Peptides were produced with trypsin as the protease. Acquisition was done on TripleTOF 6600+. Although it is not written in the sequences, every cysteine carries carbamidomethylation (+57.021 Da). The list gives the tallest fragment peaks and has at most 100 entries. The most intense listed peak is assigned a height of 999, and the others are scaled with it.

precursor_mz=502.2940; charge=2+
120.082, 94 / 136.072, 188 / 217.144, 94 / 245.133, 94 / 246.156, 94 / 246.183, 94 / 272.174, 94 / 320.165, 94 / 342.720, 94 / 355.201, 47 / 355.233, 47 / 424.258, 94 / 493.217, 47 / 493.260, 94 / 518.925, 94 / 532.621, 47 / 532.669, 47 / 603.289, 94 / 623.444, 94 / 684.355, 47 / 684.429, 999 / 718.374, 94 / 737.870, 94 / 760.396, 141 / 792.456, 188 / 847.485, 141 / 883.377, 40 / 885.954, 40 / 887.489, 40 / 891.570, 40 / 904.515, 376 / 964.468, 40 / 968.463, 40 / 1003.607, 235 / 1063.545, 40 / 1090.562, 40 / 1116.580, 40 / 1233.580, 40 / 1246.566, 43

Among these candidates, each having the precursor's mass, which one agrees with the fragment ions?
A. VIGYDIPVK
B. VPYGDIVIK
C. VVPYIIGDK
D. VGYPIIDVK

The answer is VGYPIIDVK, option D. Match counts for b and y ions: 2 for A, 1 for B, 1 for C and 7 for D.

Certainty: 0.90
Peaks accounted for:
  246.183 y2
  684.429 y6
  342.720 y6 2+
  847.485 y7
  424.258 y7 2+
  904.515 y8
  320.165 b3
  887.489 y8-NH3